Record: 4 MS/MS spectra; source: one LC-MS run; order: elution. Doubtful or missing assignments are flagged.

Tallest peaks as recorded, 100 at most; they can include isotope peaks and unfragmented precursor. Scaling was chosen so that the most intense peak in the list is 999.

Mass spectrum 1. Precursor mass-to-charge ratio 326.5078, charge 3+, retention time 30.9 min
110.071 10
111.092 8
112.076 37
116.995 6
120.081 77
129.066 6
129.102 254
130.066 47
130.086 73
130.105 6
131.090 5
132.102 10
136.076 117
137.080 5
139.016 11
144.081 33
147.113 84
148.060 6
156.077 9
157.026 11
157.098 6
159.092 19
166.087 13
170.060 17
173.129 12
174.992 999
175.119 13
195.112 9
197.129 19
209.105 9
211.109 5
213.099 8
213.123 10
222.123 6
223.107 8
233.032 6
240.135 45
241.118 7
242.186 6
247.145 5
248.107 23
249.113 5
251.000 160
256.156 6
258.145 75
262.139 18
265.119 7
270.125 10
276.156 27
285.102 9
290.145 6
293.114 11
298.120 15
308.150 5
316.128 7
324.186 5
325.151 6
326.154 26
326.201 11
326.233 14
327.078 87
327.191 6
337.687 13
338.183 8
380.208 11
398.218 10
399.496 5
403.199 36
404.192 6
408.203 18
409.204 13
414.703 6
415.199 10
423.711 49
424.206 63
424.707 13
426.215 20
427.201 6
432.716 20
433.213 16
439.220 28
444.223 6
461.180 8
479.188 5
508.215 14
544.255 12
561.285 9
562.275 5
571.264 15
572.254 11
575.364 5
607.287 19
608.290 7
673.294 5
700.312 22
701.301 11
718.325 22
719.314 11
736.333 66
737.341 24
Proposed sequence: no reliable match

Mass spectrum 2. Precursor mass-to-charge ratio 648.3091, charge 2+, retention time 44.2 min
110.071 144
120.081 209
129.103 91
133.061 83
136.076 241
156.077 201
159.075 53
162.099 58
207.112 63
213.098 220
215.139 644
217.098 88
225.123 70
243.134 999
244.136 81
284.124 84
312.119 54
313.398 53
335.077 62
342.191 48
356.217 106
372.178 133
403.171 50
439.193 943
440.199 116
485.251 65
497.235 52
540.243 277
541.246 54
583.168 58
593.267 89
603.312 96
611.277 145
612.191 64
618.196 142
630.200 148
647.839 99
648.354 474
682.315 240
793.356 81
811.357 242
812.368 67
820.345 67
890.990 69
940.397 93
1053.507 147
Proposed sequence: LELEEAATPEGH (99%)
Elemental formula: C55H86N14O22
Peaks accounted for: 243.134 b2 | 439.193 y4 | 215.139 a2 | 540.243 y5 | 811.357 y8 | 682.315 y7 | 213.098 y2 | 156.077 y1 | 611.277 y6 | 110.071 imm H | 372.178 int. ELE | 440.199 y4 13C | 356.217 b3 | 940.397 y9 | 593.267 y6-H2O | 284.124 int. PEG | 244.136 b2 13C | 225.123 b2-H2O | 541.246 y5 13C

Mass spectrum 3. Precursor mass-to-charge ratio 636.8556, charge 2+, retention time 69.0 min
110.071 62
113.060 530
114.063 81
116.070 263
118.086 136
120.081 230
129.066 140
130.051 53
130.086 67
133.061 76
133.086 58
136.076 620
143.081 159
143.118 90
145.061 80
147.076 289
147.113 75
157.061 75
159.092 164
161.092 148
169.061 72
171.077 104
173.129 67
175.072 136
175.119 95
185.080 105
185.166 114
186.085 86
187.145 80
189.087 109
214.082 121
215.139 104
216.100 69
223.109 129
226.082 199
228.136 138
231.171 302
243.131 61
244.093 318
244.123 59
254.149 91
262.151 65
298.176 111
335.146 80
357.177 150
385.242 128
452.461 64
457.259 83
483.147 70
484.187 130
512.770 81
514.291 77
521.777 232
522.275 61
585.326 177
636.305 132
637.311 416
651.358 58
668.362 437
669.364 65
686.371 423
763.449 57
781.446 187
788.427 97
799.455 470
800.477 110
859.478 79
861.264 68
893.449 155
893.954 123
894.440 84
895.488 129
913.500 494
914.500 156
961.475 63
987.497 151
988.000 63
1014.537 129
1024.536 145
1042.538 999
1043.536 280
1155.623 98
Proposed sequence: EK(+14.02)LEATINELV (55%); alternatively E(+14.02)KLEATINELV (35%)
Peaks accounted for for the first candidate: 1042.538 b9 | 913.500 b8 | 799.455 b7 | 668.362 b6-H2O | 686.371 b6 | 244.093 int. NE | 231.171 y2 | 1043.536 b9 13C | 521.777 b9^2 | 226.082 int. NE-H2O | 781.446 b7-H2O | 585.326 b5 | 914.500 b8 13C | 357.177 int. INE | 1024.536 b9-H2O | 228.136 int. IN | 118.086 y1 | 895.488 b8-H2O | 385.242 b3 | 215.139 int. TI | 1155.623 b10 | 254.149 b2-H2O | 457.259 b8^2 | 512.770 b9-H2O^2 | 187.145 int. TI-CO | 514.291 b4 | 216.100 int. NE-CO | 669.364 b6-H2O 13C | 522.275 b9^2 13C

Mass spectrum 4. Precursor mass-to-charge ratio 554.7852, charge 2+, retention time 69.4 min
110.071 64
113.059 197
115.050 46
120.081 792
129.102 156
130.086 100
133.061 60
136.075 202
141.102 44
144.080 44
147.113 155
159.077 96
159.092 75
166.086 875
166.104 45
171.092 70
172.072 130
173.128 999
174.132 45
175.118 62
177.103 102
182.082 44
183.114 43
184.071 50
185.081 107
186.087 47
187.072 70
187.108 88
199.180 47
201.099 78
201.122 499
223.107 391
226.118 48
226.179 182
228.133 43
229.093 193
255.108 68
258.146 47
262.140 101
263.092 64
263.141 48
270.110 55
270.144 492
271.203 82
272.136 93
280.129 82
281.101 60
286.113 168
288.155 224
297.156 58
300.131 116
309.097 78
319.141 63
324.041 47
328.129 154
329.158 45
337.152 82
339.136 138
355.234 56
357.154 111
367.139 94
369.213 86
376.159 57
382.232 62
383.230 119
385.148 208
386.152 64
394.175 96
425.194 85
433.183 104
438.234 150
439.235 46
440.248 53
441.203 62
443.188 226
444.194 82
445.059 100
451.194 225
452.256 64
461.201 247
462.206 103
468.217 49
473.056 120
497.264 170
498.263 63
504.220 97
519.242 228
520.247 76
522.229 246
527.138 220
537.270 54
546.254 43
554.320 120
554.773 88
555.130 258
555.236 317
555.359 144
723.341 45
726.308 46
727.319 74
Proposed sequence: SISISVAGGGGGF (99%)
Elemental formula: C48H77N13O17
Peaks accounted for: 173.128 a2 | 166.086 y1 | 120.081 imm F | 201.122 b2 | 270.144 b3-H2O | 223.107 y2 | 522.229 y7 | 451.194 y6 | 288.155 b3 | 229.093 int. GGGG | 172.072 int. GGG | 383.230 b4-H2O | 394.175 y5 | 187.108 int. SV | 337.152 y4 | 280.129 y3 | 319.141 y4-H2O | 186.087 int. AGG | 258.146 int. SVA | 115.050 int. GG | 174.132 a2 13C | 228.133 int. VAG | 183.114 b2-H2O

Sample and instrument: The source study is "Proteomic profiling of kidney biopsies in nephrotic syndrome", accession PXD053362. The sample was taken from Homo sapiens. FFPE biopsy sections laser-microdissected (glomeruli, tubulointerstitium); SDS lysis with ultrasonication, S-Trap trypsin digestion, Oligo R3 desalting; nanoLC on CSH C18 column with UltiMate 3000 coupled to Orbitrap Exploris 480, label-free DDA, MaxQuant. Sample conditions: material: laser-microdissected kidney biopsy tissue (FFPE); clinical group: idiopathic nephrotic syndrome. Digested with trypsin. Acquisition details: instrument Orbitrap Exploris 480, fragmentation HCD.